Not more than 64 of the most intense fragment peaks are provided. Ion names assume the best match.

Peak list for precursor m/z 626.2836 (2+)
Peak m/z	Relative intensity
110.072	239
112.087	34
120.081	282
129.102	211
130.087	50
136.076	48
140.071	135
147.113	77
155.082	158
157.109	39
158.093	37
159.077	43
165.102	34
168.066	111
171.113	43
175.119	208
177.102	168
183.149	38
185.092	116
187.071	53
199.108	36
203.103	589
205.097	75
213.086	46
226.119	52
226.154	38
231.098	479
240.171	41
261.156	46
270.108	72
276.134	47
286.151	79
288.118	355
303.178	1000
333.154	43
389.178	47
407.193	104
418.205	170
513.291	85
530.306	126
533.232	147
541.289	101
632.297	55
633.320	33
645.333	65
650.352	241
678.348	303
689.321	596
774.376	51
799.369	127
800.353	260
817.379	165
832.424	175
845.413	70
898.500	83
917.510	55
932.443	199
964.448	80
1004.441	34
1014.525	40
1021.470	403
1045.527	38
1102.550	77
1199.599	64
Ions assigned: 175.12 y1, 303.18 y2, 418.21 y3, 533.23 y4, 632.30 y5, 689.32 y6, 817.38 y7, 964.45 y8, 1021.47 y9, 231.10 b2, 288.12 b3, 157.11 y1-18, 158.09 y1-17, 286.15 y2-17, 799.37 y7-18, 800.35 y7-17, 1004.44 y9-17, 213.09 b2-18, 270.11 b3-18, 203.10 a2, 159.08 EG-28 internal, 177.10 GF-28 internal, 187.07 EG internal, 205.10 GF internal, 276.13 FQ internal, 333.15 GFQ internal, 112.09 R-17 immonium, 120.08 F immonium
ID: TEGFQGVDDQR (99%)
Modified residues: none
Chemical formula: C51H78N16O21
Theoretical neutral mass: 1250.5527 Da
Share of listed intensity explained: 62%
Cleavages seen: 9 of 10
Residues the ladder does not order: T1-E2

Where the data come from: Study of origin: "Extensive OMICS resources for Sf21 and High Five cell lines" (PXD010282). The study covers Spodoptera frugiperda and Trichoplusia ni. The sample: strain: Sf21; material: cells; extract: tryptic peptides, high pH reversed-phase prefractionated; method: MaxQuant Andromeda peak list, HCD FTMS. The enzyme used for digestion was trypsin. Charge deconvolution was applied to those fragments whose charge was readable.